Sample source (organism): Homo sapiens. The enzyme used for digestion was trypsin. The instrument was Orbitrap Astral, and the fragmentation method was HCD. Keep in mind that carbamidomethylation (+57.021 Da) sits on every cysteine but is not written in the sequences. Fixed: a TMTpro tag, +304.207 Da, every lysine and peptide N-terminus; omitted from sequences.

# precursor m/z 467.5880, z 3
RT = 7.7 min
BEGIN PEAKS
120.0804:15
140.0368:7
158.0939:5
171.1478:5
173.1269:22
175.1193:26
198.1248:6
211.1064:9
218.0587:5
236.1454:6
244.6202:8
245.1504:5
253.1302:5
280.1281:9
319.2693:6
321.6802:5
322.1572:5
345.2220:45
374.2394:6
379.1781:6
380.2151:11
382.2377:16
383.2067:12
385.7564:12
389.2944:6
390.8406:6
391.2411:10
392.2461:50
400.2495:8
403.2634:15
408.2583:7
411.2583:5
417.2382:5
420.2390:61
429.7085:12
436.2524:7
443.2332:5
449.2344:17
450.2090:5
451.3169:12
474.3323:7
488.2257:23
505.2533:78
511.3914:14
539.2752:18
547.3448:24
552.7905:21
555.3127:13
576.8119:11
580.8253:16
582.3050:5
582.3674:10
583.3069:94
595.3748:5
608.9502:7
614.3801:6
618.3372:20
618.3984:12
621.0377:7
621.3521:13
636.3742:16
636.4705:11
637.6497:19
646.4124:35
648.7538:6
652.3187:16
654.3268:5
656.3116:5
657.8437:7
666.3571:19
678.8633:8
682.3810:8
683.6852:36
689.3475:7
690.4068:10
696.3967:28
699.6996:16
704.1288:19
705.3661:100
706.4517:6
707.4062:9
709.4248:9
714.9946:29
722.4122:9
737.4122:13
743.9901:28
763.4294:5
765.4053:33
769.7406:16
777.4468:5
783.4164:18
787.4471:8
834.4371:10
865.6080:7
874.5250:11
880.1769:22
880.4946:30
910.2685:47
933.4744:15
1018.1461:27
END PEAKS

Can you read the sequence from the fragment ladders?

The 3+ precursor ion, m/z 467.5880, has neutral mass 1399.742 Da.

With water plus a proton (19.018) as the starting point, the y ladder from the C-terminus reads:
y1 175.1193: +156.1015 = R
y3 345.2220: +170.1027 = perhaps A + V, or G + L/I (order unknown)
y4 505.2533: +160.0313 = C(+57.02)
y5 618.3372: +113.0839 = L/I
y6 705.3661: +87.0289 = S
Remainder from the last y ion to MH+: 695.38 = residues left unassigned

With a proton (1.007) as the starting point, the b ladder from the N-terminus reads:
b1 420.2390: +419.2317 = D with the terminal +304.21
b2 583.3069: +163.0679 = Y
b3 696.3967: +113.0898 = L/I
b4 783.4164: +87.0197 = S

That gives DYLSLC[170.1027]R; these steps do not settle the rest. Read L as L or I.

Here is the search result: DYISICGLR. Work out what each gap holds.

GL accounts for the 170.1027 gap (calc. 170.106).
The whole peptide comes to 1399.745 Da, against 1399.742 measured.

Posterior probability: 0.99
Ions assigned: y1-NH3 (158.09) | y1 (175.12) | y4-NH3^2+ (244.62) | y4^2+ (253.13) | y3 (345.22) | a1 (392.25) | b1 (420.24) | y4-NH3 (488.23) | y4 (505.25) | a2 (555.31) | b2 (583.31) | y5 (618.34) | b3 (696.40) | y6 (705.37) | b4-H2O (765.41) | b4 (783.42)